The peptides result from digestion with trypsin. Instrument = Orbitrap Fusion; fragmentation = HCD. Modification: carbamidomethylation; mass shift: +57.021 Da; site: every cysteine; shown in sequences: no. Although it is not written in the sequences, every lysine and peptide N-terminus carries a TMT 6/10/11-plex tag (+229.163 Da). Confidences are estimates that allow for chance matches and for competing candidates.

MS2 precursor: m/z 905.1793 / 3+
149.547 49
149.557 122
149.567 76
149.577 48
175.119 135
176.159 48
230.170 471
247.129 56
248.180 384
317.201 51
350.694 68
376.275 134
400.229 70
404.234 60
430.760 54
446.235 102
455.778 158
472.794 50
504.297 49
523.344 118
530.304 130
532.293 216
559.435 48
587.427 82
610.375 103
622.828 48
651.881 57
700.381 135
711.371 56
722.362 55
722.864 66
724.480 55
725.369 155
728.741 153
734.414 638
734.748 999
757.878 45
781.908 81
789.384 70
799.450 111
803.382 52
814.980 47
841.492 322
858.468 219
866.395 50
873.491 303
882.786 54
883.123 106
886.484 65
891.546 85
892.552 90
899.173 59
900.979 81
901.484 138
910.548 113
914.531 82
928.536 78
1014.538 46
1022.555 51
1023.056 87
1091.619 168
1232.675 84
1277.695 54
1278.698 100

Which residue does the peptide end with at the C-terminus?
Residue: arginine (R).

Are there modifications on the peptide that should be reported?
Negative.

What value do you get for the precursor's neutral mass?
The m/z less the proton mass (1.00728), all multiplied by 3, is 2712.516 Da.

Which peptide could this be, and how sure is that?
- SSQPAVSQAGAVVSKPTTLPSSR - 99%

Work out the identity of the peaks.
175.12  y1
230.17  tag ion
317.20  b1
404.23  b2
446.24  y4
504.30  a3
532.29  b3
651.88  y10²⁺
700.38  b5
799.45  b6
814.98  y14²⁺
841.49  y15-H2O²⁺
858.47  y8
886.48  b7
899.17  prec-H2O³⁺
914.53  y16²⁺
928.54  b15²⁺
1014.54  b8
1091.62  y20²⁺

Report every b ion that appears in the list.
b1, b2, b3, b5, b6, b7, b8 and b15.